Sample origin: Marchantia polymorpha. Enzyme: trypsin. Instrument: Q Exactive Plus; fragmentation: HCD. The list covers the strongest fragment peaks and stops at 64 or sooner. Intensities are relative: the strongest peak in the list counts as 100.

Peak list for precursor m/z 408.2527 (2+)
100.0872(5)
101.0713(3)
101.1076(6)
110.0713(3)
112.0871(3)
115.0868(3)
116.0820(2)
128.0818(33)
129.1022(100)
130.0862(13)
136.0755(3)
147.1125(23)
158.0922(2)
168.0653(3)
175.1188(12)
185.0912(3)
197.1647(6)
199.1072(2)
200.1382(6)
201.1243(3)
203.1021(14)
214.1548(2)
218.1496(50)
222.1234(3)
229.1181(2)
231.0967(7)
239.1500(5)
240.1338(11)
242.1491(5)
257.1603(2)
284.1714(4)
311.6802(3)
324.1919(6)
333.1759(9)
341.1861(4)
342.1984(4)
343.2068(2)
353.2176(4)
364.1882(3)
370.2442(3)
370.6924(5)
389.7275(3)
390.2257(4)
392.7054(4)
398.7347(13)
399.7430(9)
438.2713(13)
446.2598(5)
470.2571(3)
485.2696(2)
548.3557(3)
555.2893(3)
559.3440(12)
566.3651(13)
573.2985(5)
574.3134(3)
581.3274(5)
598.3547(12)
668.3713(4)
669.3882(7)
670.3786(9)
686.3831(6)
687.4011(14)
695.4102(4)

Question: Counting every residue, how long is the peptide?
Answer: Residue count: 7.

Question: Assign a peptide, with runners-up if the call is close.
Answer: KQLIDAK (firm, 99%)

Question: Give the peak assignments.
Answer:
- y1, 147.1125
- y2, 218.1496
- y3, 333.1759
- y4, 446.2598
- y5, 559.3440
- y6, 687.4011
- b2, 257.1603
- b3, 370.2442
- b5, 598.3547
- b6, 669.3882
- y1-18, 129.1022
- y1-17, 130.0862
- y2-18, 200.1382
- y2-17, 201.1243
- y6-17, 670.3786
- b2-18, 239.1500
- b2-17, 240.1338
- b3-17, 353.2176
- b5-17, 581.3274
- a1, 101.1076
- precursor-17^2, 399.7430
- int(QLID), 470.2571
- immonium Q, 101.0713

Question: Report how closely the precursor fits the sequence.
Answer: By calculation the m/z is 408.2529, which means an error of -0.5 ppm.